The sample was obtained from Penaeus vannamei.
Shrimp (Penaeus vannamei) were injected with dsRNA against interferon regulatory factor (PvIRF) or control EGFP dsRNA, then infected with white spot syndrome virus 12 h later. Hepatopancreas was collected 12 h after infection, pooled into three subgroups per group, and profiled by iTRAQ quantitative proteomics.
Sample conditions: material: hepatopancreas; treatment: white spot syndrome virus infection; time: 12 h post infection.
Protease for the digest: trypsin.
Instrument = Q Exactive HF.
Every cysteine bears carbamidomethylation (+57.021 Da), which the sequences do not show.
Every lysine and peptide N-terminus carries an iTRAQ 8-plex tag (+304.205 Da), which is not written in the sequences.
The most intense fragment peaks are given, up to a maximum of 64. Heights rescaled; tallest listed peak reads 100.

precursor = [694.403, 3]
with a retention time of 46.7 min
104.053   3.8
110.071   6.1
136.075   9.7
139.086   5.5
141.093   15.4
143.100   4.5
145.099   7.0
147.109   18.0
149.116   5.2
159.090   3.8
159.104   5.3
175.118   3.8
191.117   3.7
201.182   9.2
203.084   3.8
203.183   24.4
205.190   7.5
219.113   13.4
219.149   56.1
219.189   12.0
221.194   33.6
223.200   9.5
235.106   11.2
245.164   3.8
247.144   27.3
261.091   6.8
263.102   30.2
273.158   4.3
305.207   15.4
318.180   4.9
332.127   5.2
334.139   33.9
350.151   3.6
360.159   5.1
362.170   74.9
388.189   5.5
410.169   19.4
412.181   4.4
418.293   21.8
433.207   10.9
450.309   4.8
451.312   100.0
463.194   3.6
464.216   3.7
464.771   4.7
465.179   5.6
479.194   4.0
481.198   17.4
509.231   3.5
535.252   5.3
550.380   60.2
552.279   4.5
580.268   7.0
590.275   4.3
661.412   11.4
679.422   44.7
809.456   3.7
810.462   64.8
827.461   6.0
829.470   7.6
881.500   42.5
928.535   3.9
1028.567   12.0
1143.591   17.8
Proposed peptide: no reliable match
Neutral mass: 2080.187 Da